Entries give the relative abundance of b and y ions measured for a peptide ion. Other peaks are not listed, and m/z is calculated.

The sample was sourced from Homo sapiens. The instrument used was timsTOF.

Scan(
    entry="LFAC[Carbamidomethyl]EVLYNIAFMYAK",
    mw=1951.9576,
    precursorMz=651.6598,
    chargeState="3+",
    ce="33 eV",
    data=[(512.254, 0.186, "y(4)"), (621.270, 0.186, "b(5)"), (659.322, 0.350, "y(5)"), (720.339, 1.000, "b(6)"), (730.359, 0.343, "y(6)"), (731.376, 0.303, "y(12) 2+"), (833.423, 0.282, "b(7)"), (843.443, 0.136, "y(7)"), (957.486, 0.286, "y(8)"), (996.486, 0.150, "b(8)"), (1110.529, 0.179, "b(9)"), (1120.550, 0.521, "y(9)")]
)

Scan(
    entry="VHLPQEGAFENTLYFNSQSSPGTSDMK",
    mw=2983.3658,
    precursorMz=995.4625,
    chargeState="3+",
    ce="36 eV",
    data=[(480.212, 0.597, "y(4)"), (554.775, 0.882, "b(10) 2+"), (562.748, 1.000, "y(11) 2+"), (575.330, 0.319, "b(5)"), (581.260, 0.546, "y(5)"), (619.770, 0.773, "y(12) 2+"), (638.281, 0.311, "y(6)"), (662.320, 0.824, "b(12) 2+"), (693.304, 0.613, "y(13) 2+"), (718.862, 0.782, "b(13) 2+"), (735.334, 0.344, "y(7)"), (774.835, 0.328, "y(14) 2+"), (800.394, 0.597, "b(14) 2+"), (822.366, 0.706, "y(8)"), (832.431, 0.386, "b(8)"), (873.928, 0.807, "b(15) 2+"), (909.398, 0.739, "y(9)"), (979.500, 0.487, "b(9)"), (1003.444, 0.546, "y(18) 2+"), (1037.457, 0.613, "y(10)"), (1038.495, 0.697, "b(18) 2+"), (1112.497, 0.966, "y(20) 2+"), (1124.489, 0.807, "y(11)"), (1125.527, 0.958, "b(20) 2+"), (1202.564, 0.445, "b(22) 2+"), (1238.532, 0.773, "y(12)"), (1253.088, 0.513, "b(23) 2+"), (1323.633, 0.420, "b(12)"), (1354.117, 0.739, "b(25) 2+")]
)

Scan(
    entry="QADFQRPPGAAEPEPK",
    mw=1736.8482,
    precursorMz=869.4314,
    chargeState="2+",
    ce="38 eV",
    data=[(244.166, 0.721, "y(2)"), (373.208, 0.423, "y(3)"), (470.261, 0.539, "y(4)"), (746.358, 0.577, "b(6)"), (843.411, 1.000, "b(7)"), (940.464, 0.404, "b(8)"), (1139.559, 0.375, "b(11)"), (1268.602, 0.808, "b(12)"), (1494.697, 0.394, "b(14)")]
)

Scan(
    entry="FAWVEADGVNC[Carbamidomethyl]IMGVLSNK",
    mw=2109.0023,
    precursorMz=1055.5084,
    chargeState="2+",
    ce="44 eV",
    data=[(348.188, 0.333, "y(3)"), (405.192, 0.333, "b(3)"), (461.272, 1.000, "y(4)"), (504.261, 0.623, "b(4)"), (560.340, 0.920, "y(5)"), (617.362, 0.696, "y(6)"), (633.303, 0.536, "b(5)"), (704.340, 0.420, "b(6)"), (748.402, 0.609, "y(7)"), (819.367, 0.645, "b(7)"), (861.486, 0.543, "y(8)"), (876.389, 0.870, "b(8)"), (975.457, 0.551, "b(9)"), (1021.517, 0.420, "y(9)"), (1089.500, 0.507, "b(10)"), (1135.560, 0.710, "y(10)"), (1234.628, 0.319, "y(11)"), (1249.531, 0.398, "b(11)"), (1291.650, 0.348, "y(12)"), (1362.615, 0.275, "b(12)"), (1406.677, 0.254, "y(13)"), (1477.714, 0.254, "y(14)"), (1493.655, 0.297, "b(13)"), (1606.756, 0.268, "y(15)"), (1649.745, 0.696, "b(15)")]
)